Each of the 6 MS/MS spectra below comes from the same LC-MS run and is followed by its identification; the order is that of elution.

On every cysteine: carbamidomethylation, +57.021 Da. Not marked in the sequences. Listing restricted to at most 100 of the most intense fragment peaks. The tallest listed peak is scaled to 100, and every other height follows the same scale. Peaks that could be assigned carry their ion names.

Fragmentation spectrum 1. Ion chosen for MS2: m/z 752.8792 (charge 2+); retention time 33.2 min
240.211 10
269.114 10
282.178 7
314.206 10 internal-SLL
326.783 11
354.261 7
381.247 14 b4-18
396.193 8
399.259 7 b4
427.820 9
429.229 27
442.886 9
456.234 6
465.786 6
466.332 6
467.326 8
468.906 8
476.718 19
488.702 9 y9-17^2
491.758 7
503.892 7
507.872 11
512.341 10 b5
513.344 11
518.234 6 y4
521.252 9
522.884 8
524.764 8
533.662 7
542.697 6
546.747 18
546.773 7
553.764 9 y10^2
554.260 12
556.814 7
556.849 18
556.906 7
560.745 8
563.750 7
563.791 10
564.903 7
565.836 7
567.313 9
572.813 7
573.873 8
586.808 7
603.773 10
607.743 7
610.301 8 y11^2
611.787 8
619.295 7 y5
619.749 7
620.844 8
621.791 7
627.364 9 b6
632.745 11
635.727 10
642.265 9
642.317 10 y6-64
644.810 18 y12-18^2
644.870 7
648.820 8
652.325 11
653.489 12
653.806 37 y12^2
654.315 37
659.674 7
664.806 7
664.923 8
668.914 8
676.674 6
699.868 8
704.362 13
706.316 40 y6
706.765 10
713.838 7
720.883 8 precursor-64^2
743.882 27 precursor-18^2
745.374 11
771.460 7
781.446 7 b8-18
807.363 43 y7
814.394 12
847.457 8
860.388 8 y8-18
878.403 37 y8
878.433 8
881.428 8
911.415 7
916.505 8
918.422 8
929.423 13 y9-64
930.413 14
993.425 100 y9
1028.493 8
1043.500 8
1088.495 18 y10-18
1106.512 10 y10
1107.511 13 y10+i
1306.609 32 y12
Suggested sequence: VVSLLDATSTM[Oxidation]HSK (99%)
Share of listed intensity explained: 42%

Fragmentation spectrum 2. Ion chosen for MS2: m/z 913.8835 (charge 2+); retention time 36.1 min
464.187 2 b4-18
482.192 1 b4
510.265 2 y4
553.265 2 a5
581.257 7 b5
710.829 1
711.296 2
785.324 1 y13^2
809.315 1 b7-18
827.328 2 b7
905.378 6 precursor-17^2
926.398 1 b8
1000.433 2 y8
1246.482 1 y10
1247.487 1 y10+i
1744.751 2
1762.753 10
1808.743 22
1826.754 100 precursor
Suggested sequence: EQSHVMDVM[Oxidation]EDSFTR (90%)
Share of listed intensity explained: 78%

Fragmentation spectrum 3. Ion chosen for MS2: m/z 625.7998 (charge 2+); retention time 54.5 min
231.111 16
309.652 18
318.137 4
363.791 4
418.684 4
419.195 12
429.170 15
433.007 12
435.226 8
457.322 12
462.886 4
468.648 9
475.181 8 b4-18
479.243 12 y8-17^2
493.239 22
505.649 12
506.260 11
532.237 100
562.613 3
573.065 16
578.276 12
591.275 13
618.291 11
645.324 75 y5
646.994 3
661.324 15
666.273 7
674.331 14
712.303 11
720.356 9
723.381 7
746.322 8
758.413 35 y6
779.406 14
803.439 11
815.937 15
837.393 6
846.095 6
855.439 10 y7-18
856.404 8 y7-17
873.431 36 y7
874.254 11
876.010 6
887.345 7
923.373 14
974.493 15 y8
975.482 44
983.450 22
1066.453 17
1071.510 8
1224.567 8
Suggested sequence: EFTDLLNQDR (90%)
Share of listed intensity explained: 26%

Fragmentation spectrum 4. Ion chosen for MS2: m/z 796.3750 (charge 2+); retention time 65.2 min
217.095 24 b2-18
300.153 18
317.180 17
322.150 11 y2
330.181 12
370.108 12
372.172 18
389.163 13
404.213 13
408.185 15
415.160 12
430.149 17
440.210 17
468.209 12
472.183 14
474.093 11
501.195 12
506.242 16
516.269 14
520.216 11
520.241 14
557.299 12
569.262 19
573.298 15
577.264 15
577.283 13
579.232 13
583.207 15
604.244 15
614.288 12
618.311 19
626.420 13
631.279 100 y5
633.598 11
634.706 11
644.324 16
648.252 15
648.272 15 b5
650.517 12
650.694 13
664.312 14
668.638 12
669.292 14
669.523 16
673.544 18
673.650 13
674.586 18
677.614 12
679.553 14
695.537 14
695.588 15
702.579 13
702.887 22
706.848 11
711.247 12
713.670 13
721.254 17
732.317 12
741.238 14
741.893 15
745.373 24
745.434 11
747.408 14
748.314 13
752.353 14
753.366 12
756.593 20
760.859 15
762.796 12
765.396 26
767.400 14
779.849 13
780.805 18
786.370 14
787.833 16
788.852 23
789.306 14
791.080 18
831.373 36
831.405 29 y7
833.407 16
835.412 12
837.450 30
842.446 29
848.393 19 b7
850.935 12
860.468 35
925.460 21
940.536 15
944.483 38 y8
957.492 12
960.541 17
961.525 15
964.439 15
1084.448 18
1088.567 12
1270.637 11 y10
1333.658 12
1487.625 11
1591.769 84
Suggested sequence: FSSYYLSLPPDM[Oxidation]R (90%)
Share of listed intensity explained: 14%

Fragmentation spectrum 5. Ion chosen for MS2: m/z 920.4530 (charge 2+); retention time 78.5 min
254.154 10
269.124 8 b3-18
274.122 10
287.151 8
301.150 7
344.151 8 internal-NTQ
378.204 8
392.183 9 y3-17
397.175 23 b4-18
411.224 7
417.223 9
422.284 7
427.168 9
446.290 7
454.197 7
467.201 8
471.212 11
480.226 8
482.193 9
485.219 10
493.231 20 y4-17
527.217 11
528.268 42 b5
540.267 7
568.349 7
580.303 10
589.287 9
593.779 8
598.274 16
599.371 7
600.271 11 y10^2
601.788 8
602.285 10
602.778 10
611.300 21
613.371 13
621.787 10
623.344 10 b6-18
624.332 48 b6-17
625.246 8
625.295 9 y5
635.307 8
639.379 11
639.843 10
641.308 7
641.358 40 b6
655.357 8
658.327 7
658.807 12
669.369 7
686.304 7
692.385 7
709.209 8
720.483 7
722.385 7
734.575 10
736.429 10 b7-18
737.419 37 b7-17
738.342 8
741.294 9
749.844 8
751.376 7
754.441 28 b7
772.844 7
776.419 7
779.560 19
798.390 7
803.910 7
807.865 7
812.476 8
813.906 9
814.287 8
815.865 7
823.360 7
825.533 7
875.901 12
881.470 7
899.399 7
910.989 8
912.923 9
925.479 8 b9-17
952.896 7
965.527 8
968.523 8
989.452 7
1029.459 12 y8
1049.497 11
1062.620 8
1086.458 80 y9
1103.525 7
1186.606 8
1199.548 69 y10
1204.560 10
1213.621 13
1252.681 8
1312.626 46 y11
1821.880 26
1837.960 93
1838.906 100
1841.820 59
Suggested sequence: ANTQLLLGMCLDTYAR (90%)
Share of listed intensity explained: 35%

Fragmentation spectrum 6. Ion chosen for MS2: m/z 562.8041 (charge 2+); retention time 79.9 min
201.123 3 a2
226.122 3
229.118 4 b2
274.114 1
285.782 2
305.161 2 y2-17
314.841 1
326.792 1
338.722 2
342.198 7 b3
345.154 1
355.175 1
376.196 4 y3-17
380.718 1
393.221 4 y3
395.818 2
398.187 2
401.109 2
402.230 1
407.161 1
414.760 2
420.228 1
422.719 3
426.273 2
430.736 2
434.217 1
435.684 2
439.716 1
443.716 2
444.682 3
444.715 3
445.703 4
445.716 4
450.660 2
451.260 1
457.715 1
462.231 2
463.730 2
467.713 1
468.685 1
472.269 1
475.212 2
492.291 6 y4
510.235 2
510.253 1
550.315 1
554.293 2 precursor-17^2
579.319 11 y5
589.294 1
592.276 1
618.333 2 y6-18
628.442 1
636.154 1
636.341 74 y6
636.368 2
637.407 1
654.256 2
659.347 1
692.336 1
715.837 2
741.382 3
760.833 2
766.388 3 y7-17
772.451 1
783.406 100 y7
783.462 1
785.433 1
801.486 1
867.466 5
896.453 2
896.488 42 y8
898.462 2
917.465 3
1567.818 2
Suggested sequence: DLLFGSVAFR (99%)
Share of listed intensity explained: 71%

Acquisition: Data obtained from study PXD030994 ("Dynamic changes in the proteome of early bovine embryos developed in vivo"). The biological material was derived from Bos taurus. Sample conditions: strain: Holstein (donor dams); material: pooled embryos; setting: developed in vivo; time: blastocyst. Enzyme used for proteolysis: trypsin. The experiment used timsTOF Pro as its mass spectrometer.